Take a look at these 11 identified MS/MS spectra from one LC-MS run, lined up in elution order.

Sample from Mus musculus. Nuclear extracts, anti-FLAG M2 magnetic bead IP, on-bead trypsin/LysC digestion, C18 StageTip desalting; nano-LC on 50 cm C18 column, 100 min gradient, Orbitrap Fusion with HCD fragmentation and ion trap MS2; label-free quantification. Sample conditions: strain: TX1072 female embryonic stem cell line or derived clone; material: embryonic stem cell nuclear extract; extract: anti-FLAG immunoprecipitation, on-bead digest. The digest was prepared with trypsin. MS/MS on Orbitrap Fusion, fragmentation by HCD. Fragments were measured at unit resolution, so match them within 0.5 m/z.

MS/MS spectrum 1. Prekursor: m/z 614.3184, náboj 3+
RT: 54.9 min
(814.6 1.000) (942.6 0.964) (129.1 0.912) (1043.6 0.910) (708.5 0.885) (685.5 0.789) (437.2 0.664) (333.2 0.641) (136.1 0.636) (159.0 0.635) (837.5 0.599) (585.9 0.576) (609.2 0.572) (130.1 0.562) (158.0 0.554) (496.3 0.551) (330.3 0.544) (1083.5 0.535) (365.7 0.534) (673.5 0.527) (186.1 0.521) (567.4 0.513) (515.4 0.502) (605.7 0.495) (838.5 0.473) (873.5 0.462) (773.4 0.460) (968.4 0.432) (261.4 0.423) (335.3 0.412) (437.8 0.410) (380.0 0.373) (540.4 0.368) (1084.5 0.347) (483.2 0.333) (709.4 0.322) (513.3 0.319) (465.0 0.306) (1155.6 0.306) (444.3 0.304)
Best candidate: RKGPTFADMEVLYWK [99%]
Modified residues: none
Calculated monoisotopic mass: 1839.9342 Da
Explained intensity: 46%
Peak assignments: y2 333.2 | y3 496.3 | y4 609.2 | y5 708.5 | y6 837.5 | y7 968.4 | y8 1083.5 | b5 540.4 | b7 2+ 380.0 | b8 873.5 | b8 2+ 437.2 | b10 2+ 567.4 | b12 2+ 673.5 | a1 or y1-H2O 129.1 | Imm-Y 136.1 | Imm-W 159.0 | y5 13C 709.4 | y8 13C 1084.5

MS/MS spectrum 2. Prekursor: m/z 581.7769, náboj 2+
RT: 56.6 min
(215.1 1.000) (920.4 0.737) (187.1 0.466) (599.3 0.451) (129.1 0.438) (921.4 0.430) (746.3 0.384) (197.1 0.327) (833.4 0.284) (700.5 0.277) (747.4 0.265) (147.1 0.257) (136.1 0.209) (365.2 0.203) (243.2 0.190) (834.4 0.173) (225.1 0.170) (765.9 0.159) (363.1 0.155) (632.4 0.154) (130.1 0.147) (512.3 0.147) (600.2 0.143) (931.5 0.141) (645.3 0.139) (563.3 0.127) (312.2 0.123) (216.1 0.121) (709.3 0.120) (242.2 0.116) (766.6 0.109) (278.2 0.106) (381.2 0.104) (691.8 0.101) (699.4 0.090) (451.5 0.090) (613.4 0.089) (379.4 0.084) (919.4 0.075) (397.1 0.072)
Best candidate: ELSSFSFSMK [99%]
Modified residues: none
Calculated monoisotopic mass: 1161.5376 Da
Explained intensity: 58%
Peak assignments: y1 147.1 | y2 278.2 | y3 365.2 | y4 512.3 | y5 599.3 | y6 746.3 | y7 833.4 | y8 920.4 | b2 243.2 | y1-H2O 129.1 | b2-H2O 225.1 | b3-H2O 312.2 | a2 215.1 | y5 13C 600.2 | y7 13C 834.4 | y8 13C 921.4

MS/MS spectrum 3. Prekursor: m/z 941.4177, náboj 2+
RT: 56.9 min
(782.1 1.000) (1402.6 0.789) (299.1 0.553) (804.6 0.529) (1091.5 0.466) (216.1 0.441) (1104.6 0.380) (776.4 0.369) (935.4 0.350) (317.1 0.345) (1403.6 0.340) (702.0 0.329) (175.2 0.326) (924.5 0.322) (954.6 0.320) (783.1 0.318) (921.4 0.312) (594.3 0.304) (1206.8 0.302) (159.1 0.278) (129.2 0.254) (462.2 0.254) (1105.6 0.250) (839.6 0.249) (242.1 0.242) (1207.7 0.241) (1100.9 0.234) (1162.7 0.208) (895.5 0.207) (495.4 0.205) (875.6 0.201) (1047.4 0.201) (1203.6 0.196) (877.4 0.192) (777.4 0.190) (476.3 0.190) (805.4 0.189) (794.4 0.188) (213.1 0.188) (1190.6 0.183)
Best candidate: SQTYPDVGLSNEDWDR [99%]
Modified residues: none
Calculated monoisotopic mass: 1880.8177 Da
Explained intensity: 40%
Peak assignments: y1 175.2 | y3 476.3 | y7 921.4 | y9 1091.5 | y10 1190.6 | y12 1402.6 | y12 2+ 702.0 | b2 216.1 | b3 317.1 | b11 1162.7 | b3-H2O 299.1 | b4-H2O 462.2 | Imm-W 159.1 | y12 13C 1403.6

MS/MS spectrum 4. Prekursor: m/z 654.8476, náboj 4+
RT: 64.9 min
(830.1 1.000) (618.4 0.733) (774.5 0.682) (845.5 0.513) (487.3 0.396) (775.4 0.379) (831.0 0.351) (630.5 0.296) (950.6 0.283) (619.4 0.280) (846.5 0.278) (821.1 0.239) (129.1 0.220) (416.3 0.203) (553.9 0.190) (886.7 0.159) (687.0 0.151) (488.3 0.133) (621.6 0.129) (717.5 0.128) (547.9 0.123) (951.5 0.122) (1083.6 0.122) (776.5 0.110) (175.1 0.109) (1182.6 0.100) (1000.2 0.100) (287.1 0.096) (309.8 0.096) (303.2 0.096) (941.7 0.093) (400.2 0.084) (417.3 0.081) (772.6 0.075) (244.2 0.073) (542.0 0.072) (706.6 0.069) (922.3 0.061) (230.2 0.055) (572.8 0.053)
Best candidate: EKTKVIESTQDLGNDLAGVMALQR [99%]
Modified residues: none
Calculated monoisotopic mass: 2615.3589 Da
Explained intensity: 79%
Peak assignments: y1 175.1 | y2 303.2 | y3 416.3 | y5 618.4 | y5 2+ 309.8 | y6 717.5 | y7 774.5 | y8 845.5 | b10 2+ 572.8 | b11 2+ 630.5 | b12 2+ 687.0 | b14 2+ 772.6 | b15 2+ 830.1 | b15 3+ 553.9 | b16 2+ 886.7 | b17 2+ 922.3 | b19 2+ 1000.2 | b13-H2O 2+ 706.6 | b15-H2O 2+ 821.1 | b18-H2O 2+ 941.7 | a2 230.2 | y4 or b4 487.3 | b18 2+ or y18-H2O 2+ 950.6 | y5 13C 619.4 | y7 13C 775.4 | y8 13C 846.5

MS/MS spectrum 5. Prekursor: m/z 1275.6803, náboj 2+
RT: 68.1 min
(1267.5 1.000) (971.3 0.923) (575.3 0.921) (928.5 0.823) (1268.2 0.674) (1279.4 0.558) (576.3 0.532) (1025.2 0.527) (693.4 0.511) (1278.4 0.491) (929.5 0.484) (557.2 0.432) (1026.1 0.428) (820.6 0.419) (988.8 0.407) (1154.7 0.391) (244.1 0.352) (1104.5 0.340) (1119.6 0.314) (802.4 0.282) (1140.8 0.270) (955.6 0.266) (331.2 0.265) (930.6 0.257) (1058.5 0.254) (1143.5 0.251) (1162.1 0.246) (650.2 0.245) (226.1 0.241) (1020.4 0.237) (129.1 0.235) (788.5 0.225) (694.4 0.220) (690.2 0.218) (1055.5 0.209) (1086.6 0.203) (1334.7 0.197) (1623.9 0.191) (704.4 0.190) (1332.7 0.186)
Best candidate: RHIGNDIVTIVFQEPGAQPFSPK [90%]
Modified residues: none
Calculated monoisotopic mass: 2549.3391 Da
Explained intensity: 37%
Peak assignments: y2 244.1 | y3 331.2 | y5 575.3 | y9 928.5 | y12 1332.7 | b6 693.4 | b10 1119.6 | y2-H2O 226.1 | b7-H2O 788.5 | a1 or y1-H2O 129.1 | precursor-NH3 2+ 1267.5 | b6 13C 694.4 | y9 13C 929.5

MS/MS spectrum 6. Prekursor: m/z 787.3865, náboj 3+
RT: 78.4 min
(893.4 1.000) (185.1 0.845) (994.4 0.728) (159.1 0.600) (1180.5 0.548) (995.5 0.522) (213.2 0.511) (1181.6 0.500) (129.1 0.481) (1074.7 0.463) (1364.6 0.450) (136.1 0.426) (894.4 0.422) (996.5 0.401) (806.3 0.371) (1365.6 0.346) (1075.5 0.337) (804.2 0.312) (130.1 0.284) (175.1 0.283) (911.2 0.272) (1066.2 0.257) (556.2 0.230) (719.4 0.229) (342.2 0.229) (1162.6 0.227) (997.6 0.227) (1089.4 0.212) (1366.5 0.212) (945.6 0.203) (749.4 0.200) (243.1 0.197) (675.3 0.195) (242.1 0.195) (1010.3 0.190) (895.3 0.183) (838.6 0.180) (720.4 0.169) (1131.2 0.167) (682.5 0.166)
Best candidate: VLEEGLLKNPSWTSSYMCFR [99%]
Modified residues: none
Calculated monoisotopic mass: 2359.1341 Da
Explained intensity: 72%
Peak assignments: y1 175.1 | y4 556.2 | y5 719.4 | y6 806.3 | y7 893.4 | y8 994.4 | y9 1180.5 | y11 1364.6 | y13 2+ 804.2 | y16 2+ 945.6 | y17 2+ 1010.3 | y18 2+ 1074.7 | y19 2+ 1131.2 | b2 213.2 | b3 342.2 | a2 185.1 | b12-H2O 2+ or b12-NH3 2+ 675.3 | y9-H2O or b11-H2O 1162.6 | Imm-Y 136.1 | Imm-W 159.1 | y7 13C 894.4 | y8 13C 995.5 | y9 13C 1181.6 | y11 13C 1365.6

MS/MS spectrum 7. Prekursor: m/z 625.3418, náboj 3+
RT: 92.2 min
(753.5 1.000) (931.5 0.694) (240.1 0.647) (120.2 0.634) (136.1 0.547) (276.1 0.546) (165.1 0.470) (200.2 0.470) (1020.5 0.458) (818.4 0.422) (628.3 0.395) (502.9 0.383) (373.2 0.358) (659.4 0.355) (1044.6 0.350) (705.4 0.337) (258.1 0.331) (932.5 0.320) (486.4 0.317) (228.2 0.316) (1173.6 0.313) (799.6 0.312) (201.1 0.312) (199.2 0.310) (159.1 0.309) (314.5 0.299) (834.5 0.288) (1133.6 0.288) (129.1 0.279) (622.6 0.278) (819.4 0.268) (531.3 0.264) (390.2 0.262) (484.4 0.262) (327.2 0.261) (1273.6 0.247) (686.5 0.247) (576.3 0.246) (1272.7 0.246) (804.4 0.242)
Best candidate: FQNIVVEILIEHYEK [99%]
Modified residues: none
Calculated monoisotopic mass: 1872.9985 Da
Explained intensity: 43%
Peak assignments: y5 705.4 | y6 818.4 | y7 931.5 | y8 1044.6 | y9 1173.6 | y10 1272.7 | y11 2+ 686.5 | b3 390.2 | y1-H2O 129.1 | b3-NH3 373.2 | b2-H2O or y2-H2O 258.1 | y2 or b2 276.1 | Imm-F 120.2 | Imm-Y 136.1 | y6 13C 819.4 | y7 13C 932.5 | y10 13C 1273.6

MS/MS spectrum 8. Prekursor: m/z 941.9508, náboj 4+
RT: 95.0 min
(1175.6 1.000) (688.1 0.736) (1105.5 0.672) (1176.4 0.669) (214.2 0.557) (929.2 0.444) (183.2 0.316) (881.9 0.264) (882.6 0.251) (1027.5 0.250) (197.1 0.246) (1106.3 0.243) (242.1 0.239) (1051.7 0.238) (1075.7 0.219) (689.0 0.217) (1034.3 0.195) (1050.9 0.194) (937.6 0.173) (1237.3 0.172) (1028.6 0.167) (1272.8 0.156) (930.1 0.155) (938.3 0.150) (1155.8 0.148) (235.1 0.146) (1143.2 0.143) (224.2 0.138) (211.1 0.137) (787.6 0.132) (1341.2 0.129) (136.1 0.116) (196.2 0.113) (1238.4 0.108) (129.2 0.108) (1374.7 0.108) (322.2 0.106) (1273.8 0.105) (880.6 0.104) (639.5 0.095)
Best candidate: QLPIYGDAIIHAYSGQNMGDMDPHIFAVAEEAYK [90%]
Modified residues: none
Calculated monoisotopic mass: 3763.7651 Da
Explained intensity: 57%
Peak assignments: y8 880.6 | y9 1027.5 | y12 1374.7 | y12 2+ 688.1 | y21 2+ 1155.8 | y22 2+ 1237.3 | y23 2+ 1272.8 | y24 2+ 1341.2 | y29 3+ 1050.9 | y30 3+ 1105.5 | y31 3+ 1143.2 | y32 3+ 1175.6 | b2 242.1 | b7 787.6 | y1-H2O 129.2 | b2-H2O 224.2 | b3-NH3 322.2 | a2 214.2 | y11 2+ or y5 639.5 | precursor-H2O 4+ 937.6 | Imm-Y 136.1 | y9 13C 1028.6

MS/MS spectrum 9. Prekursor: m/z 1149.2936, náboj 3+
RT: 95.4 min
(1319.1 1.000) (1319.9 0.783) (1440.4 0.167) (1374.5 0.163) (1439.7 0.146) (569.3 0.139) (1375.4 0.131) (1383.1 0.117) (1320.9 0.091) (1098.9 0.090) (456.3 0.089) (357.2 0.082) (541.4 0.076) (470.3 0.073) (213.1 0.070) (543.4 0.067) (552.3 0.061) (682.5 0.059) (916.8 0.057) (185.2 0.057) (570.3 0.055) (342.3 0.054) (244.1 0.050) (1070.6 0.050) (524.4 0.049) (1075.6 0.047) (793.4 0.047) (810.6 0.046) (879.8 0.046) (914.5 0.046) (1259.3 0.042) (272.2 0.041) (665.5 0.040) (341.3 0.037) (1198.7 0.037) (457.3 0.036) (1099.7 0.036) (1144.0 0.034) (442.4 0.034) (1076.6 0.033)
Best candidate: VLENILQPMIVSGMLEHETIQGVSGVKPTGLR [90%]
Modified residues: none
Calculated monoisotopic mass: 3444.8473 Da
Explained intensity: 59%
Peak assignments: y5 543.4 | y5 2+ 272.2 | y9 914.5 | y11 1070.6 | y12 1198.7 | y21 2+ 1098.9 | y25 2+ 1319.1 | y25 3+ 879.8 | y26 2+ 1383.1 | y27 2+ 1439.7 | b2 213.1 | b3 342.3 | b4 456.3 | b5 569.3 | b6 682.5 | y26-NH3 2+ 1374.5 | b5-NH3 552.3 | b6-NH3 665.5 | b7-NH3 793.4 | a2 185.2 | a5 541.4 | b4 13C 457.3 | b5 13C 570.3

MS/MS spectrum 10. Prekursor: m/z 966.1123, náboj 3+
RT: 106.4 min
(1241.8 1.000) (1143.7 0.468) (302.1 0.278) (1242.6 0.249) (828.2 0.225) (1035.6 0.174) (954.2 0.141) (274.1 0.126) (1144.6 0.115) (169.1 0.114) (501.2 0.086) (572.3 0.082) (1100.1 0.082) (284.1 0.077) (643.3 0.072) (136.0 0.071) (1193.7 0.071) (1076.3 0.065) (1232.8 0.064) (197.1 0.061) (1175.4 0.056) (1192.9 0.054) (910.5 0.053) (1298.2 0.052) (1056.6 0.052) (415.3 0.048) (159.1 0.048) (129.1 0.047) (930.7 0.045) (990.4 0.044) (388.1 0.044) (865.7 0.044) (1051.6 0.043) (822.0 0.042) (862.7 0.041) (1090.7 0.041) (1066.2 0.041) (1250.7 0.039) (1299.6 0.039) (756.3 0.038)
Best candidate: DWLPVSEYSSETFSFMLTGEDGSRR [90%]
Modified residues: none
Calculated monoisotopic mass: 2895.3021 Da
Explained intensity: 65%
Peak assignments: y16 2+ 910.5 | y18 2+ 1035.6 | y19 2+ 1100.1 | y20 2+ 1143.7 | y22 2+ 1241.8 | y22 3+ 828.2 | y23 2+ 1298.2 | b2 302.1 | b3 415.3 | y5-H2O 572.3 | y11-H2O 1250.7 | b2-H2O 284.1 | a2 274.1 | y17 2+ or b16 2+ 954.2 | Imm-Y 136.0 | Imm-W 159.1

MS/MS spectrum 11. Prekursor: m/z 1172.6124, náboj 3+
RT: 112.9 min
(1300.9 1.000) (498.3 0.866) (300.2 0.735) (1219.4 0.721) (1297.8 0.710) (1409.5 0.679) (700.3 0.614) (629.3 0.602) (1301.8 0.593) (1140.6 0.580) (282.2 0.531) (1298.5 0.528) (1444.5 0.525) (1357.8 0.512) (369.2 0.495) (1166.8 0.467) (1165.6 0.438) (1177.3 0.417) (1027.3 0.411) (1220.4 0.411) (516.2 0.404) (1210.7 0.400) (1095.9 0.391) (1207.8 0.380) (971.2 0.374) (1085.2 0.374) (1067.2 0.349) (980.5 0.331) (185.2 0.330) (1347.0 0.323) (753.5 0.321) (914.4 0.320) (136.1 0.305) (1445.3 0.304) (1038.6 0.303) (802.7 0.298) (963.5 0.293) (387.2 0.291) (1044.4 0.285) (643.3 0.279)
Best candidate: (ac)-ASVSELACIYSALILHDDEVTVTEDKINALIK [90%]
Modified residues: acetylation on the N-terminus
Calculated monoisotopic mass: 3514.8117 Da
Explained intensity: 48%
Peak assignments: y18 2+ 1027.3 | y20 2+ 1140.6 | y22 2+ 1219.4 | y23 2+ 1300.9 | y26 2+ 1444.5 | b3 300.2 | b4 387.2 | b5 516.2 | b6 629.3 | b7 700.3 | b3-H2O 282.2 | b4-H2O 369.2 | b5-H2O 498.3 | b18-H2O 2+ or y26 3+ 963.5 | precursor-H2O 3+ 1166.8 | Imm-Y 136.1